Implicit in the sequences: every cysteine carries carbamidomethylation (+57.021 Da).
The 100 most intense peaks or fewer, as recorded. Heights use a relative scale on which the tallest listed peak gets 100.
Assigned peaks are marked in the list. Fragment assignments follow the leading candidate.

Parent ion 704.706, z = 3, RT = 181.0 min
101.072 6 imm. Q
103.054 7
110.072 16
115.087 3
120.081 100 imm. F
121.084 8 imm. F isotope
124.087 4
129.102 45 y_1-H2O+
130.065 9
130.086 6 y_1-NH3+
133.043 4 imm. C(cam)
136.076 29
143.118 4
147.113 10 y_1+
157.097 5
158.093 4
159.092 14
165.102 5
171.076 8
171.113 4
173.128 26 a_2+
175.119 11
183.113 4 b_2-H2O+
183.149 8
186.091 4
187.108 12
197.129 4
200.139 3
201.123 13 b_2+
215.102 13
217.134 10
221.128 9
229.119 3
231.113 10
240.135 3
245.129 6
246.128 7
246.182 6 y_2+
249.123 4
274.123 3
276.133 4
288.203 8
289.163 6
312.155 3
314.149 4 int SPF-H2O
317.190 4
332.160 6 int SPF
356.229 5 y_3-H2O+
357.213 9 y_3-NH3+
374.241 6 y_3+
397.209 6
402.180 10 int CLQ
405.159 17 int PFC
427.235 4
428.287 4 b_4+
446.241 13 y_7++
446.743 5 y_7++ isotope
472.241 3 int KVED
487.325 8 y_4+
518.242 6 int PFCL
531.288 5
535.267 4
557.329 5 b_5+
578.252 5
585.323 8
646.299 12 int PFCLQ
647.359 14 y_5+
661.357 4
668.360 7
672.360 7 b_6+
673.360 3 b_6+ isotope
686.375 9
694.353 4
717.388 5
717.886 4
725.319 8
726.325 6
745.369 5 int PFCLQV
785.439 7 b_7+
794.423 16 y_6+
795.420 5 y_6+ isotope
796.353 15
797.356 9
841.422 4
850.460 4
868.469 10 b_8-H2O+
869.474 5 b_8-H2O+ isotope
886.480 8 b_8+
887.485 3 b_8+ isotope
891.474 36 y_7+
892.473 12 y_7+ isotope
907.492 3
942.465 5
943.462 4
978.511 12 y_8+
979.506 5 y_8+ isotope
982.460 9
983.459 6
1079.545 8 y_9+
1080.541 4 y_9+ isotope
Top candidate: TVKVEDLTFTSPFCLQVK (0.99)
Elemental formula: C96H154N22O29S | Share of listed intensity explained: 57% | Cleavages seen: 15 of 17 | Source protein: Protein arginine N-methyltransferase 1 (PRMT1, Q99873) | Position in protein: 259-276

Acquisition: The sample under study is from Homo sapiens. Experimental condition: material: primary fibroblasts; treatment: interleukin 1-beta; extract: cytoplasmic fraction; method: Q Exactive, data-dependent, label-free. Dissociation method: HCD.